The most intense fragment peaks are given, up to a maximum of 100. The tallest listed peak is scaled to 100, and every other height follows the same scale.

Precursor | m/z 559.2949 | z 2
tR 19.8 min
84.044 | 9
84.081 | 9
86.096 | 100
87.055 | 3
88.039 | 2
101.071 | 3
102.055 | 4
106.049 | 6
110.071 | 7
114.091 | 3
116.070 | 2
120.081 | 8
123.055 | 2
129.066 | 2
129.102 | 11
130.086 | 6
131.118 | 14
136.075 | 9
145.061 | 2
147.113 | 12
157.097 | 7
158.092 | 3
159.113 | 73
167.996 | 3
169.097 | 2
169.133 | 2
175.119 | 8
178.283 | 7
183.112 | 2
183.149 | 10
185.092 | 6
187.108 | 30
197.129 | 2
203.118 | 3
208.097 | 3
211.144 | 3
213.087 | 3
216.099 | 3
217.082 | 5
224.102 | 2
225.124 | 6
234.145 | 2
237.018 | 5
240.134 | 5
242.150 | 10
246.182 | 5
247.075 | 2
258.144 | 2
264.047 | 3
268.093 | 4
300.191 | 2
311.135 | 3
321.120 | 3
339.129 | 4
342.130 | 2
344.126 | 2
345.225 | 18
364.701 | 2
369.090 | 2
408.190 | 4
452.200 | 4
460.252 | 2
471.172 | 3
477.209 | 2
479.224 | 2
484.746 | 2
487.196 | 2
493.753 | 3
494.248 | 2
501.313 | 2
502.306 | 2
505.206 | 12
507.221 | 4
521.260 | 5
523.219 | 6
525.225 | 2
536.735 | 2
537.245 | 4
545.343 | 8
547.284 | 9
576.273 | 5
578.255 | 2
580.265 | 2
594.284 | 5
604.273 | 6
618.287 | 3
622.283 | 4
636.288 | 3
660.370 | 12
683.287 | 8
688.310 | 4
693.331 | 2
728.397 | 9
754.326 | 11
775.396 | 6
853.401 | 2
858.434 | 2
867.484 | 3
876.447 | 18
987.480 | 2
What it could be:
  LQTDLSDGLR | 0.99
Elemental formula: C46H80N14O18 | Calculated mass: 1116.5775 Da | Mass error: -2.0 ppm | Bond coverage: 7 of 9 | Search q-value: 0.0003 | Termini: one end was not made by the enzyme | Residues whose order the peaks leave open: L1-Q2, G8-L9
Fragment ions: 84.044 (imm. Q-NH3); 86.096 (imm. L/I); 88.039 (imm. D); 101.071 (imm. Q); 158.092 (y1-NH3); 175.119 (y1); 225.124 (b2-NH3); 242.150 (b2); 345.225 (y3); 460.252 (y4); 493.753 (y9-H2O 2+); 547.284 (y5); 660.370 (y6); 775.396 (y7); 858.434 (y8-H2O); 876.447 (y8); 987.480 (y9-NH3)

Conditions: Material from Homo sapiens was analysed. The study asks how leader and follower cell subpopulations, isolated from a collectively invading cancer cell population by image-guided selection (SaGA), communicate during cooperative invasion. Conditioned media from the two subpopulations were compared by label-free proteomics to define differences in their secreted proteins. Recorded for this sample: material: conditioned medium; strain: follower subpopulation. Digest: trypsin. The spectra come from Thermo Orbitrap Fusion Lumos Tribrid, and fragmentation was by HCD.